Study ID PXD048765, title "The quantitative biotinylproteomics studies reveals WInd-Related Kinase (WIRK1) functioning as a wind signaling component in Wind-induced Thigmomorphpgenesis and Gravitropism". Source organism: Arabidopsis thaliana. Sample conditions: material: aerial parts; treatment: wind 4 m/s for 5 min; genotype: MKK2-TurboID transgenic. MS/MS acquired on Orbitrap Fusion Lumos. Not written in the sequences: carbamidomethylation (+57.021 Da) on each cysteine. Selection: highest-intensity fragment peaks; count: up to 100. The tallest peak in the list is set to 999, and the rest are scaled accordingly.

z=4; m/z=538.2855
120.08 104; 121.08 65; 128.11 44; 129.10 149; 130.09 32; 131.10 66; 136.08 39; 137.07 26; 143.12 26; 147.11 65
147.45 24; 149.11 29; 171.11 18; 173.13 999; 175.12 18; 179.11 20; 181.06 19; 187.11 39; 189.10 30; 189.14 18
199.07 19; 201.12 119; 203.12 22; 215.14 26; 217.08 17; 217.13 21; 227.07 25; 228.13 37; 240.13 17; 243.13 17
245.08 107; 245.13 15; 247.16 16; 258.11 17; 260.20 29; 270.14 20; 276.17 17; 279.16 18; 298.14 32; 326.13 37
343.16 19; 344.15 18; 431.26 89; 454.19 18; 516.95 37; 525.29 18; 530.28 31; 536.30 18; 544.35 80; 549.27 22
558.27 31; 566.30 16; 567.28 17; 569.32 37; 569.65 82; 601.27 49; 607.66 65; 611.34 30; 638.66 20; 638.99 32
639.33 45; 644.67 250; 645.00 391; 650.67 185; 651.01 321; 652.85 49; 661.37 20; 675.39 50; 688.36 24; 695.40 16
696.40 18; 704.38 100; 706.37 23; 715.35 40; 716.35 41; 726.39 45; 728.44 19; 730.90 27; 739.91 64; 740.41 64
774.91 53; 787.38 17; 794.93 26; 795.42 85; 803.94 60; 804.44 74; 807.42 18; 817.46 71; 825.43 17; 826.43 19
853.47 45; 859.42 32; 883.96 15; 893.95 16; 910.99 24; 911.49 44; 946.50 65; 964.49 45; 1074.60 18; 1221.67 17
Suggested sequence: SIEDVQEKFKELCIGNLK, probable; or SVEDIQEKFKELCLGNLK, unlikely
Another sequence also explains some of the peaks.
Modified residues: only the fixed ones
Elemental formula: C94H156N24O31S
Calculated mass: 2149.1089 Da
Error: +1.9 ppm
Intensity explained: 62%
From protein: Methylenetetrahydrofolate reductase (NADH) 1 (MTHFR1, Q9SE60)
Location: 390-407
Species: Arabidopsis thaliana
Order taken from the database: G15-N16
Ion assignments, taking the likeliest candidate:
- y1, 147.11
- y2, 260.20
- y4, 431.26
- y5, 544.35
- y6, 704.38
- y7, 817.46
- y8, 946.50
- y9, 1074.60
- y10, 1221.67
- y10 2+, 611.34
- y11 2+, 675.39
- y12 2+, 739.91
- y13 2+, 803.94
- y13 3+, 536.30
- y14 2+, 853.47
- y14 3+, 569.32
- y15 2+, 910.99
- y15 3+, 607.66
- y16 3+, 650.67
- y17 3+, 688.36
- b2, 201.12
- y1-H2O, 129.10
- y1-NH3, 130.09
- y12-H2O 2+, 730.90
- y13-H2O 2+, 794.93
- y13-NH3 2+, 795.42
- a2, 173.13
- IG-CO internal, 143.12
- IG internal, 171.11
- IE-CO internal, 215.14
- ED-CO internal, 217.08
- ED-H2O internal, 227.07
- VQ internal, 228.13
- IE internal, 243.13
- ED internal, 245.08
- QE internal, 258.11
- KF internal, 276.17
- EDV-H2O internal, 326.13
- DVQ internal, 343.16
- EDV internal, 344.15
- immonium F, 120.08
- y16 3+ isotope, 651.01
- y12 2+ isotope, 740.41
- y13 2+ isotope, 804.44
- y15 2+ isotope, 911.49